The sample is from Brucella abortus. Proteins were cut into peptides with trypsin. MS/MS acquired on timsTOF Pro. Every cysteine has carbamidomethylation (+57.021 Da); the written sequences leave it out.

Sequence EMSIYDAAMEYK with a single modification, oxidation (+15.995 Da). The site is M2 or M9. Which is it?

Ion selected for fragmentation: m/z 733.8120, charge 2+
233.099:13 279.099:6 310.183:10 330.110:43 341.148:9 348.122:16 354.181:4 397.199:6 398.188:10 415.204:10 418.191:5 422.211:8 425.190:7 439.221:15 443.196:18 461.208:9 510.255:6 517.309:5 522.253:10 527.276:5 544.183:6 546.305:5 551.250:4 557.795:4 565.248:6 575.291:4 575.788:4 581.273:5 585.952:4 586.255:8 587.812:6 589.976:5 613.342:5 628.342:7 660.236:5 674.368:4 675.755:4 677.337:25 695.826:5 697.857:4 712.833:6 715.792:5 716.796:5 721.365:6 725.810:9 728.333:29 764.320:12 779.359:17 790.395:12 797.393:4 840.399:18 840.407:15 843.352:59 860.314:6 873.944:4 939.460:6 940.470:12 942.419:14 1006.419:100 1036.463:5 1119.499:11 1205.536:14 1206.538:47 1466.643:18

The assignment to M9 agrees with y7 at 843.352, y8 at 1006.419 and y10 at 1206.538, while the assignment to M2 does not. Answer: M9 (EMSIYDAAM[Oxidation]EYK).

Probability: 0.99
Peaks accounted for:
233.099 a2
279.099 int(YD)
330.110 b3-H2O
348.122 b3
439.221 y3
443.196 b4-H2O
461.208 b4
522.253 y4-CH4SO
551.250 y9-H2O^2+
586.255 y4
728.333 y6
779.359 y7-CH4SO
843.352 y7
942.419 y8-CH4SO
1006.419 y8
1119.499 y9
1206.538 y10